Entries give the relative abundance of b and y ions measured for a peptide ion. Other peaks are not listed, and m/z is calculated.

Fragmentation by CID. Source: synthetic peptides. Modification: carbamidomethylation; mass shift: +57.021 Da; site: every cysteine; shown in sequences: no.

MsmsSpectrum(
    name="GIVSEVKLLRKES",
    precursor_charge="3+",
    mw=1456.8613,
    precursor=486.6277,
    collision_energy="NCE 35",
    mzs=[171.113,235.092,270.181,316.690,373.232,437.279,551.335,594.851,612.395,644.385,676.917,700.927,745.457],
    intensities=[4,1,2,5,2,3,7,41,2,100,4,2,2],
    ann=["b2","y2","b3","y5++","y6++","y7++","y9++","y10++","b11++","y11++","b12++","y12++","y6"]
)

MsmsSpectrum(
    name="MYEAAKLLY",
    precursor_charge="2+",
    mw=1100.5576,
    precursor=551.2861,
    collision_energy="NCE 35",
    mzs=[182.081,295.165,404.234,408.249,424.154,460.749,485.766,495.191,536.344,566.228,607.381,678.419,694.323,807.461,920.491,970.524],
    intensities=[28,48,2,4,21,13,6,14,14,10,22,38,6,100,90,11],
    ann=["y1","y2","y7++","y3","b3","b8++","y8++","b4","y4","b5","y5","y6","b6","y7","b8","y8"]
)

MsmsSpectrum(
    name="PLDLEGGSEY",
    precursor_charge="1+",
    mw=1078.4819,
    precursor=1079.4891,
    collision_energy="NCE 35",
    mzs=[326.171,398.156,439.255,455.177,512.199,568.298,625.319,641.241,682.341,754.325,769.373,869.352,898.415,982.436],
    intensities=[20,1,14,3,4,61,12,14,16,13,29,5,100,2],
    ann=["b3","y3","b4","y4","y5","b5","b6","y6","b7","y7","b8","y8","b9","y9"]
)

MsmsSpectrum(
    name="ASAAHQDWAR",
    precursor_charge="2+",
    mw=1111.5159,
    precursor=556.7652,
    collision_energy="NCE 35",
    mzs=[175.119,230.114,246.156,283.638,301.151,406.694,432.235,434.191,438.210,442.212,477.731,521.247,547.262,566.268,675.321,681.295,812.380,867.374,883.417,938.411,954.454],
    intensities=[2,3,2,1,2,29,31,3,12,17,30,14,100,4,27,21,26,4,6,6,2],
    ann=["y1","b3","y2","b6++","b4","y6++","y3","b8++","b5","y7++","y8++","y9++","y4","b6","y5","b7","y6","b8","y7","b9","y8"]
)

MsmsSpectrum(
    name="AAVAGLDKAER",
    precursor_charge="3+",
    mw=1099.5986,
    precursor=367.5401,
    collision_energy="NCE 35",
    mzs=[143.081,242.150,313.187,394.717,430.235,479.769,515.288],
    intensities=[8,3,2,7,24,100,10],
    ann=["b2","b3","b4","y7++","y8++","y9++","y10++"]
)

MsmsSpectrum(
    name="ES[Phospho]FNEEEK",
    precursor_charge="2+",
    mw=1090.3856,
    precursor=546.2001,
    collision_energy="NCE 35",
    mzs=[276.155,297.048,398.180,405.198,444.117,481.679,534.241,648.284,687.202,795.352,816.245,945.287,962.350],
    intensities=[61,3,8,100,5,4,83,88,8,19,10,5,2],
    ann=["y2","b2","y6++","y3","b3","y7++","y4","y5","b5","y6","b6","b7","y7"]
)

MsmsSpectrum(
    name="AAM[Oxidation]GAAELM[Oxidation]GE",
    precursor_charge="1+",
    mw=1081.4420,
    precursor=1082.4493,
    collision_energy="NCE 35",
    mzs=[352.117,418.175,465.201,489.213,594.244,618.255,665.281,731.339,736.318,793.340,878.375,935.396,940.375],
    intensities=[2,4,4,6,9,31,15,56,6,24,100,41,28],
    ann=["y3","b5","y4","b6","y5","b7","y6","b8","y7","y8","b9","b10","y9"]
)

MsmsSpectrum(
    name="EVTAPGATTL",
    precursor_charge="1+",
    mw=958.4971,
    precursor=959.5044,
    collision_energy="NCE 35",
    mzs=[559.309,626.314,630.346,727.362,731.393,828.410],
    intensities=[100,6,19,11,8,16],
    ann=["y6","b7","y7","b8","y8","b9"]
)